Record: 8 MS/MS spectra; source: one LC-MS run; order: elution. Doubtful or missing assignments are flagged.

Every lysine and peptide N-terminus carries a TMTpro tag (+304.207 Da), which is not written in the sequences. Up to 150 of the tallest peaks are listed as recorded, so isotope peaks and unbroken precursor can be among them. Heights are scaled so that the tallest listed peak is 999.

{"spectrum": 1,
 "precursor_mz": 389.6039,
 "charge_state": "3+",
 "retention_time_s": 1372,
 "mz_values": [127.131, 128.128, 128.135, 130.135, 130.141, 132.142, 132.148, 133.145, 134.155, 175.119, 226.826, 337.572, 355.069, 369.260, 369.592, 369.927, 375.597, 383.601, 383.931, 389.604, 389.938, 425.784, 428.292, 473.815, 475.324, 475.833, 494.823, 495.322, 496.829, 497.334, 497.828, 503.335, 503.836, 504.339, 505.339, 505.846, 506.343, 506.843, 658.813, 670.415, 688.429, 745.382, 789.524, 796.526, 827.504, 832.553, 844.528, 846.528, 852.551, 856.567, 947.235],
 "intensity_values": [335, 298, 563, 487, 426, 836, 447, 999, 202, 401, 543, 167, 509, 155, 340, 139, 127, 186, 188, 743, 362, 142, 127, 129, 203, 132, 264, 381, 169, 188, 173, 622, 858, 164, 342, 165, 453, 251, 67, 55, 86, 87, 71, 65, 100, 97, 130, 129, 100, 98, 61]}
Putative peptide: not identified
Neutral mass: 1165.790 Da

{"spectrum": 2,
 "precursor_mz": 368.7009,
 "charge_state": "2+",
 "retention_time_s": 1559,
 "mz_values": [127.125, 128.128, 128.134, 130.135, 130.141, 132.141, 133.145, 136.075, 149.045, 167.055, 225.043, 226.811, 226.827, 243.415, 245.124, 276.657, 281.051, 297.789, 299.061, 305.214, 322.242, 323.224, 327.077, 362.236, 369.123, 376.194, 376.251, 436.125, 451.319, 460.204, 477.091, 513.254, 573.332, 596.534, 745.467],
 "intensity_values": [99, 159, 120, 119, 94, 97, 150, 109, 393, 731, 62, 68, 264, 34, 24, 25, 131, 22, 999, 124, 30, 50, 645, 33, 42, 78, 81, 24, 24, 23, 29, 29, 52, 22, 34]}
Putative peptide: not identified
Neutral mass: 735.387 Da

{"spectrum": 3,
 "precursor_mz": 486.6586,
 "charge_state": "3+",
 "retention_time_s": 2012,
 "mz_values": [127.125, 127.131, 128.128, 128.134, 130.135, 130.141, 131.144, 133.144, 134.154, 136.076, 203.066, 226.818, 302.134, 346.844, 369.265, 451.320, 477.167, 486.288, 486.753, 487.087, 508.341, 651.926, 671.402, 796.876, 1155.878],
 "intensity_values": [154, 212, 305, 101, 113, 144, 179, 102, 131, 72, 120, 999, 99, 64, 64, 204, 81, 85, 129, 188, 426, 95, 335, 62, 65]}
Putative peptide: no peptide assigned
Neutral mass: 1456.954 Da

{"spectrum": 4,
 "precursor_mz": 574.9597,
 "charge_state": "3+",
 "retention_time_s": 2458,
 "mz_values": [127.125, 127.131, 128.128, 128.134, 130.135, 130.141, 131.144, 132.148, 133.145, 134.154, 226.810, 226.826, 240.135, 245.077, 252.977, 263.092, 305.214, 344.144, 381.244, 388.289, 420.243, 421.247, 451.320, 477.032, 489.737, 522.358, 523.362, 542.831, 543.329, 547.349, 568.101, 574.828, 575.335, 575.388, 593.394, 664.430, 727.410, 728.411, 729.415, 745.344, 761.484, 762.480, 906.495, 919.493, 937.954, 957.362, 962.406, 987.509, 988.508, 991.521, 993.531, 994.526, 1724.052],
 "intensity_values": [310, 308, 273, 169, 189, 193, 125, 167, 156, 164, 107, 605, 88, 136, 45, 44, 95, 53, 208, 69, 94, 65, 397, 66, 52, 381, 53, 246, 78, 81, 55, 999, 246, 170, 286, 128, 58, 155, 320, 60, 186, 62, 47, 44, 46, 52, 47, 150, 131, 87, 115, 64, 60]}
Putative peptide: not identified
Neutral mass: 1721.857 Da

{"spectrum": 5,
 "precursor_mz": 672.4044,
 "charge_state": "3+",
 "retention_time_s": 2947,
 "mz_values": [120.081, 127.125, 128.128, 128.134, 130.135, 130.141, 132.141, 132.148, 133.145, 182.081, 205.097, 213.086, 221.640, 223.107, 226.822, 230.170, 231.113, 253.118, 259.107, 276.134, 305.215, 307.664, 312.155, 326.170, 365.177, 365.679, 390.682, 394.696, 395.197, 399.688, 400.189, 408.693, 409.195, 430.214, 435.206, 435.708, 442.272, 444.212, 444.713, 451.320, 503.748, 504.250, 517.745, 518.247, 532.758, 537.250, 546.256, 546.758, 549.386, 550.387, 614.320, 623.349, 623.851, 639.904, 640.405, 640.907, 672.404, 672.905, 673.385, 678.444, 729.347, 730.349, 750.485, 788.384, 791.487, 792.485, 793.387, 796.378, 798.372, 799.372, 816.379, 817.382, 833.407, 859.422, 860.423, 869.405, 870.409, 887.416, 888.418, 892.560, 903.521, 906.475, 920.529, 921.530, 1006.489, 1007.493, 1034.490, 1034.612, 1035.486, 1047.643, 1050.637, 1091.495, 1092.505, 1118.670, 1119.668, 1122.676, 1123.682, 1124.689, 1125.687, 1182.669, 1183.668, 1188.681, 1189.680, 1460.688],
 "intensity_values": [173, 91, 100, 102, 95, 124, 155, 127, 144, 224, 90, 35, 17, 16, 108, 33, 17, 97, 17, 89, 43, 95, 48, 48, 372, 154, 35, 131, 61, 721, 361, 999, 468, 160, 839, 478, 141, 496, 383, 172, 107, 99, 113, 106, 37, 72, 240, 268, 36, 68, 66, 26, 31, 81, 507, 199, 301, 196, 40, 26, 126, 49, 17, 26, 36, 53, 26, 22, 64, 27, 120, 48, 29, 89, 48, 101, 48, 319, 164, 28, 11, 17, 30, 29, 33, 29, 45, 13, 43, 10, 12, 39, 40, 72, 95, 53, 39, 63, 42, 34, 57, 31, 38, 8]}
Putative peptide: no peptide assigned
Neutral mass: 2014.191 Da

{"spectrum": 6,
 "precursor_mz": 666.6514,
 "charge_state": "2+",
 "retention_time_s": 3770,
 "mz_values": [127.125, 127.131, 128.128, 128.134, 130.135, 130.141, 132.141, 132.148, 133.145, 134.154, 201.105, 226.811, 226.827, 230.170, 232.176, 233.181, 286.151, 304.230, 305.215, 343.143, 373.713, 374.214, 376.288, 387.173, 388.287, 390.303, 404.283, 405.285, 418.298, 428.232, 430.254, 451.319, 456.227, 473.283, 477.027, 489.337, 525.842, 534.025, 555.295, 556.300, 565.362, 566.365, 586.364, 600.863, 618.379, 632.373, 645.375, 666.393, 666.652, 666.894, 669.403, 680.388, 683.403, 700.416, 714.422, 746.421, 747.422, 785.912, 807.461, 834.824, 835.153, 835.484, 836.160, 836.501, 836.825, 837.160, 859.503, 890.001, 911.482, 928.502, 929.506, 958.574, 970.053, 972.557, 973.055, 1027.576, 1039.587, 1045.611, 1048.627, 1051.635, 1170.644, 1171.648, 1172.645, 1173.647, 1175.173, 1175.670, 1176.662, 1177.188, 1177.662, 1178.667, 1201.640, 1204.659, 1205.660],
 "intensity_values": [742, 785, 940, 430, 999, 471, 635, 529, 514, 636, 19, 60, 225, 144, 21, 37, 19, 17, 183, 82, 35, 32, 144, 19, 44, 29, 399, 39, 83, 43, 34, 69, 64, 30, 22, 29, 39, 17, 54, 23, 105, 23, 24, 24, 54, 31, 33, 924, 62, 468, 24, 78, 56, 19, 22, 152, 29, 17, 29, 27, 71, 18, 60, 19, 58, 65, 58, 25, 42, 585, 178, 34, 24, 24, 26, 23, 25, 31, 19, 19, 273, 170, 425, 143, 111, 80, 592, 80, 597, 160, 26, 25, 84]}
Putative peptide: unassigned
Neutral mass: 1331.288 Da

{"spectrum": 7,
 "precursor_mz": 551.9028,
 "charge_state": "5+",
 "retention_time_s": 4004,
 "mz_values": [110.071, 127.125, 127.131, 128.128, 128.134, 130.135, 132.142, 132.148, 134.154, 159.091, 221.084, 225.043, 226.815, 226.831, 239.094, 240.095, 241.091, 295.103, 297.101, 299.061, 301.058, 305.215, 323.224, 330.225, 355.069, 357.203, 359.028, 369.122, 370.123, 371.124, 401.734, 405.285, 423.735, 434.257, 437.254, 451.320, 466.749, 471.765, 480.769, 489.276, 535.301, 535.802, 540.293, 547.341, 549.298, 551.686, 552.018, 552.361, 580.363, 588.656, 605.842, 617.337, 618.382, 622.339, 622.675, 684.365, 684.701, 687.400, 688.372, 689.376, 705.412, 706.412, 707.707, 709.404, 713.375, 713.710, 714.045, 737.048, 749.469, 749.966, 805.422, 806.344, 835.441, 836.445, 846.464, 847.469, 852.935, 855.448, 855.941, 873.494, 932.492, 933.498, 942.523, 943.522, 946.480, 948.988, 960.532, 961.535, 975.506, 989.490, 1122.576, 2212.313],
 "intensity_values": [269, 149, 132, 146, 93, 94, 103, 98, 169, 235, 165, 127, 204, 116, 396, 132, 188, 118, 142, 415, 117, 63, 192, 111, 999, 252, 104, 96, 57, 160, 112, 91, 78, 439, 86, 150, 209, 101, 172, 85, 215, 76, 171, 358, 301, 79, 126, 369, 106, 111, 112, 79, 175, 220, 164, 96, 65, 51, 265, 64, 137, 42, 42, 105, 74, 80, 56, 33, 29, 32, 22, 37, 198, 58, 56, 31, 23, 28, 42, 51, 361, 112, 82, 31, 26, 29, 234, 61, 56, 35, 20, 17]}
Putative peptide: unidentified
Neutral mass: 2754.478 Da

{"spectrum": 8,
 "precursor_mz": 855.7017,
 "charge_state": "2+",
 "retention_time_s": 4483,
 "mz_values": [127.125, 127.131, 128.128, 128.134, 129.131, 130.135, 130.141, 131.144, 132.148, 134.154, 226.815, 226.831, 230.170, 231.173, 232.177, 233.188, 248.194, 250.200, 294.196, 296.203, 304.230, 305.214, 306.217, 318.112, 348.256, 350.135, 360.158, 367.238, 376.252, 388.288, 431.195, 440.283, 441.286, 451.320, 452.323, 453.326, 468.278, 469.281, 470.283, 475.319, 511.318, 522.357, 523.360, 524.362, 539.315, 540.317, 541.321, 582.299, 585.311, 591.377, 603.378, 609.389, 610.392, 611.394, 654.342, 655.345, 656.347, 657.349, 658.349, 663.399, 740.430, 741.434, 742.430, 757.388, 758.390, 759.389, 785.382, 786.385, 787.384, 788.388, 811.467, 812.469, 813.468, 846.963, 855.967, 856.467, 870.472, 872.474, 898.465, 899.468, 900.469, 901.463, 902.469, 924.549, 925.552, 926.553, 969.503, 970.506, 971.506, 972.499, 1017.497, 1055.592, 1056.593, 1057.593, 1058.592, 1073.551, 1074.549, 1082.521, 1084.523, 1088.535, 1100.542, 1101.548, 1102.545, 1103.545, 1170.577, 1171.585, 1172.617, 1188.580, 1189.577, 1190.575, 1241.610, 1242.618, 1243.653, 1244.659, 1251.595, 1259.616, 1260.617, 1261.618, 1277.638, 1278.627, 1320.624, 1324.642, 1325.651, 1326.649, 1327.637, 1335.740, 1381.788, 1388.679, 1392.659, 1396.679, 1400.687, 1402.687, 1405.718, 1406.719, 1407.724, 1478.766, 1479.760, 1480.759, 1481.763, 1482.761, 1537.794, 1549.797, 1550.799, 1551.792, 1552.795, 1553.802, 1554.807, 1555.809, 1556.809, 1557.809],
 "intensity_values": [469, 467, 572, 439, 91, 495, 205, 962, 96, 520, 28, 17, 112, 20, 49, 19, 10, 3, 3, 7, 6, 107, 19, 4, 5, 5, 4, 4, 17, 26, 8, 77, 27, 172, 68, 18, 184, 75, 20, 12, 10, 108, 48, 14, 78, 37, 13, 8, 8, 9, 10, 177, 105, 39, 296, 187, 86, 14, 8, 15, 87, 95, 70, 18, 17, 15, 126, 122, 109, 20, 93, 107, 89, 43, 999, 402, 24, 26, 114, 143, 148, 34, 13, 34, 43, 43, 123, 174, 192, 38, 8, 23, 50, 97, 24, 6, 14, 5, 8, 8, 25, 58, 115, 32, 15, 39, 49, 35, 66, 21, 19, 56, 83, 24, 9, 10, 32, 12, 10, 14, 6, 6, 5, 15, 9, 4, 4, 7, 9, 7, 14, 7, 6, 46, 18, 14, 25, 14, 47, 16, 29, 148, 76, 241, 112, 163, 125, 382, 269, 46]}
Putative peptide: no reliable match
Neutral mass: 1709.389 Da
A peptide near this m/z would explain some peaks: YADMLAMSAK (2+), giving y1 451.320, y2 522.357, b2 539.315, y3 609.389, b3 654.342, y4 740.430, b4 785.382, y5 811.467, b5 898.465, y6 924.549, b6 969.503, y7 1055.592, b7 1100.542

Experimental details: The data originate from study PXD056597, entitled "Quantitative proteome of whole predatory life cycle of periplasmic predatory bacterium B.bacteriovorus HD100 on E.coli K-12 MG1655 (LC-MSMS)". Organism(s): Bdellovibrio bacteriovorus HD100. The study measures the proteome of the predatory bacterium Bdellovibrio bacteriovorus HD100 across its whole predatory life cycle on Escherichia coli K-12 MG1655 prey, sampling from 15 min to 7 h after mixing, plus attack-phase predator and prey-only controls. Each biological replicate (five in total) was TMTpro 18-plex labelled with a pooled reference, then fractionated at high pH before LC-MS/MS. Experimental condition: strain: HD100 and K-12 MG1655; material: cell pellet; genotype: wild type; medium: Ca/HEPES buffer. Protease for the digest: trypsin. The experiment used Orbitrap Fusion Lumos as its mass spectrometer.